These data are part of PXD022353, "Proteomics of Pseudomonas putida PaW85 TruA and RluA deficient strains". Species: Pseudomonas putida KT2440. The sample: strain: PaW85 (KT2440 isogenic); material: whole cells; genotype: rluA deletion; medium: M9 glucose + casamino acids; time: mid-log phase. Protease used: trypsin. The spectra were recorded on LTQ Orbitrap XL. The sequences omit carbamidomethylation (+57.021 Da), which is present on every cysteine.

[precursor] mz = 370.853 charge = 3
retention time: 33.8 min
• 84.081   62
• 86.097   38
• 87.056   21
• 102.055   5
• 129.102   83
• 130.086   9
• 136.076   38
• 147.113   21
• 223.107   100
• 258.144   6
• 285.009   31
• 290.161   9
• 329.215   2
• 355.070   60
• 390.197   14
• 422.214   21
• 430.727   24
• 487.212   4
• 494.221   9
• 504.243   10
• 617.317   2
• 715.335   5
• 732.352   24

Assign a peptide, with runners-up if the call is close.
SYKDLNNEK (prob. 99%)

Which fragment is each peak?
84.081,K-NH3 immonium
86.097,L/I immonium
87.056,N immonium
102.055,E immonium
129.102,y1-H2O
130.086,y1-NH3
136.076,Y immonium
147.113,y1
223.107,a2
258.144,y2-H2O
390.197,y3
422.214,y7-NH3 2+
430.727,y7 2+
487.212,y4-NH3
494.221,b4
504.243,y4
617.317,y5
732.352,y6

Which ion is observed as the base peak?
The ion a2 gives the peak at m/z 223.107; it corresponds to the first 2 residues (SY), charge 1+, minus CO.

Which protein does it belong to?
Amino acid ABC transporter, periplasmic amino acid-binding protein (PP_5024, Q88D05), residues 136 to 144.

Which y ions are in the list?
y1, y3, y4, y5, y6 and y7.

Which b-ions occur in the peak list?
b4.